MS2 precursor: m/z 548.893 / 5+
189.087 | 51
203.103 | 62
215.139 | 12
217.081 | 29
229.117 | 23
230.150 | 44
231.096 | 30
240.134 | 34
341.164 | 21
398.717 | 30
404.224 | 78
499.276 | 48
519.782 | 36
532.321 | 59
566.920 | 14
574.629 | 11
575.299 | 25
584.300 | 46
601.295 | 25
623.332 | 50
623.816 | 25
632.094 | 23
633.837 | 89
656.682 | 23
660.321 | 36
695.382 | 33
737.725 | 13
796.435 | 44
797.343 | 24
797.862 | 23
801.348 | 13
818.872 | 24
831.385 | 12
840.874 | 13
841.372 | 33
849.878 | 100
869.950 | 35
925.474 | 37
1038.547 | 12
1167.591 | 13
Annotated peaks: a2 189.09, internal ET-28 203.10, internal IT 215.14, b2 217.08, internal VE 229.12, internal TK 230.15, internal ET 231.10, y6^2 398.72, y3 404.22, y12^3 499.28, y8^2 519.78, y4 532.32, y9-18^2 575.30, y9^2 584.30, y10^2 633.84, y16^3 656.68, b6 660.32, y5 695.38, y6 796.44, y14^2 869.95, y7 925.47, y8 1038.55, y9 1167.59
Sequence: SEKSVEITKQDTKVELETYKQTR
Match confidence: 99%
Mods: none; Theoretical neutral mass: 2739.4291 Da; Share of listed intensity explained: 66%; Bond coverage: 13 of 22; Protein: RUN and FYVE domain-containing protein 1 (RUFY1, Q96T51); Residues: 371-393; Neutral mass: 2739.429 Da; Order taken from the database: S1-E2, K3-E6, T8-K9, Q10-D11, T12-K13, Q21-R23

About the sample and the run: Species sampled: Homo sapiens. Sample details: clinical group: rheumatoid arthritis; material: CD14+ monocytes; method: LC-MS/MS Q Exactive. Protease used: trypsin. Which fragmentation method? HCD.